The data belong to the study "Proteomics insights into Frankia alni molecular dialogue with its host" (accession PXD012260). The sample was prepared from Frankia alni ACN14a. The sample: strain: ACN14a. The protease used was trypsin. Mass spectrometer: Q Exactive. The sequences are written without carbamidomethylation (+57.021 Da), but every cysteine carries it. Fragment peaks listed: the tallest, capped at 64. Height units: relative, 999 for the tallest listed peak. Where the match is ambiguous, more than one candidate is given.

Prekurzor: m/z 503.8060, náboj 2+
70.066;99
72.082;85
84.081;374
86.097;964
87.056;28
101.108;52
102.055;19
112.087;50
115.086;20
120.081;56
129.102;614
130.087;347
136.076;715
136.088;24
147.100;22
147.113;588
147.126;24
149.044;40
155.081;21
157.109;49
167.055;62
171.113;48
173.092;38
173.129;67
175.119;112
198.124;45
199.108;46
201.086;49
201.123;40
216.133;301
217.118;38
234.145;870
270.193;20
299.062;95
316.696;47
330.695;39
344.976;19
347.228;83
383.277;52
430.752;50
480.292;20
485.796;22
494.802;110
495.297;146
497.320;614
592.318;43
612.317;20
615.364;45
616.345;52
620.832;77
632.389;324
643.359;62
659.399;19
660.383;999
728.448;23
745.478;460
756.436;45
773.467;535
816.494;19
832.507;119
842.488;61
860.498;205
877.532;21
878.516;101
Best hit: RLLNYLSK
Assignment confidence: 99%
Chemical formula: C46H79N13O12
Explained intensity: 82%
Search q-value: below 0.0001
Order not shown by the fragments: R1-L2
Interpreted peaks:
m/z 660.383: b5
m/z 86.097: L/I immonium
m/z 234.145: y2
m/z 136.076: Y immonium
m/z 129.102: y1-H2O
m/z 497.320: b4
m/z 147.113: y1
m/z 773.467: b6
m/z 84.081: K-NH3 immonium
m/z 130.087: y1-NH3
m/z 632.389: a5
m/z 216.133: y2-H2O
m/z 860.498: b7
m/z 495.297: precursor-NH3++
m/z 832.507: a7
m/z 494.802: precursor-H2O++
m/z 347.228: y3
m/z 173.129: internal LS-CO
m/z 643.359: b5-NH3
m/z 842.488: b7-H2O
m/z 101.108: K immonium
m/z 383.277: b3
m/z 430.752: b7++
m/z 112.087: R-NH3 immonium
m/z 756.436: b6-NH3
m/z 201.123: internal LS
m/z 330.695: b5++
m/z 217.118: y2-NH3
m/z 87.056: N immonium
m/z 270.193: b2
m/z 480.292: b4-NH3